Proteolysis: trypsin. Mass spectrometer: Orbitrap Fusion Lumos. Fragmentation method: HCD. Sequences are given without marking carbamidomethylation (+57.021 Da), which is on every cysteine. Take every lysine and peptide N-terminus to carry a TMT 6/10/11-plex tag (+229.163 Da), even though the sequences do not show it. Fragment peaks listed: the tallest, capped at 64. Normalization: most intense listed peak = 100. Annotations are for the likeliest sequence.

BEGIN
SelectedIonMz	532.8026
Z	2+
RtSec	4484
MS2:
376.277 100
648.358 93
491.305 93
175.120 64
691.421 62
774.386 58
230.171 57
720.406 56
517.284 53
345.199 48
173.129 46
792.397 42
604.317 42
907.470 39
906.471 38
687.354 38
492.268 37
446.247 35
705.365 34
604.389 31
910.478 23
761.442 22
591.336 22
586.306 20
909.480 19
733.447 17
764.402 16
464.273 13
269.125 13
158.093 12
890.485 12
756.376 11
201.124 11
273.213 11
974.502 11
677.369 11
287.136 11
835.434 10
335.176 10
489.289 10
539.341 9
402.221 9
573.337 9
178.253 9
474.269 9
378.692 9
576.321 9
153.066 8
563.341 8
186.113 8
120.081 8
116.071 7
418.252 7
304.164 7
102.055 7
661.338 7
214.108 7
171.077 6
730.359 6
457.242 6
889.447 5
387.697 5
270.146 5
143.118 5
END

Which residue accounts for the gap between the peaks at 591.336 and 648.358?
Gap: 57.022 | Match: glycine (G) | Residue mass: 57.021

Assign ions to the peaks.
102.055 immonium E, 120.081 immonium F, 158.093 y1-NH3, 175.120 y1, 230.171 cleaved tag, 287.136 y2-NH3, 304.164 y2, 345.199 b1, 457.242 y4-NH3, 464.273 a2, 474.269 y4, 492.268 b2, 563.341 a3, 573.337 y5, 591.336 b3, 648.358 b4, 720.406 y6, 733.447 a5, 761.442 b5, 890.485 b6

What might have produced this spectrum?
DFVGIER
Conf.: 0.99
Other candidates: none

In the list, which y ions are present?
y1, y2, y4, y5 and y6.